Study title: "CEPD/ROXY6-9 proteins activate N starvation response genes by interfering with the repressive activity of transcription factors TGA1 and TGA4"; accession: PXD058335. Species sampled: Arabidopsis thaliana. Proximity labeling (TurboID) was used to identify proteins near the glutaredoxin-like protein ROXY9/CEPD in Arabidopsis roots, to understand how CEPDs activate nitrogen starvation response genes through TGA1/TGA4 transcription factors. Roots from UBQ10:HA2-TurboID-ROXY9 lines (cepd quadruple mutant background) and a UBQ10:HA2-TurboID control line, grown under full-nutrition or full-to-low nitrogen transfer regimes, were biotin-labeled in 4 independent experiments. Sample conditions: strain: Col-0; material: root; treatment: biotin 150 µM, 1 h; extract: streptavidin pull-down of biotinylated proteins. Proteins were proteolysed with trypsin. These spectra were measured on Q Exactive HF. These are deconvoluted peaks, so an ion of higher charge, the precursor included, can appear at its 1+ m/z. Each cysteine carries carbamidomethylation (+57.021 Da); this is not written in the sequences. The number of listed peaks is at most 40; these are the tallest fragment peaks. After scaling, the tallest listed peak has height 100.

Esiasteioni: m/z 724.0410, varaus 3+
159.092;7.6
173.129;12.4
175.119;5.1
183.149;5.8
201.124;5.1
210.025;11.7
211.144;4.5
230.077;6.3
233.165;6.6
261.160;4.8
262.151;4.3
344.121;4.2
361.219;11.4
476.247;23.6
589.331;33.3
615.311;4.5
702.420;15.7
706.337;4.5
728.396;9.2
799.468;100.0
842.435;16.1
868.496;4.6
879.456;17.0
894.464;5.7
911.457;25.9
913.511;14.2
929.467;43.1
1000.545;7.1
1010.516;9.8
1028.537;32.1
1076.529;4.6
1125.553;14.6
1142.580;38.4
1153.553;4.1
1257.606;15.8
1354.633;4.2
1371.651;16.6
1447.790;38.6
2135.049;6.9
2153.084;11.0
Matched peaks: {"175.119": "y1 +R", "262.151": "y2 +S", "361.219": "y3 +V", "476.247": "y4 +D", "589.331": "y5 +I", "702.420": "y6 +L", "799.468": "y7 +P", "913.511": "y8 +N", "201.124": "b2 +SI", "615.311": "b5 +ERE", "728.396": "b6 +I", "842.435": "b7 +N", "929.467": "b8 +S", "1028.537": "b9 +V", "1142.580": "b10 +N", "1257.606": "b11 +D", "1371.651": "b12 +N", "911.457": "b8-18", "1125.553": "b10-17", "1354.633": "b12-17", "173.129": "a2", "1000.545": "a9", "183.149": "int. PL-28", "211.144": "int. PL", "230.077": "int. ND", "344.121": "int. NDN"}
Potential peptides:
  SIEREINSVNDNPLIDVSR (very strong)
Calculated mass: 2169.1026 Da | Precursor mass error: -0.6 ppm | Share of listed intensity explained: 78% | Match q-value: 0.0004 | Precursor neutral mass: 2169.101 Da | Stretches of unproven order: S1-I2, E3-E5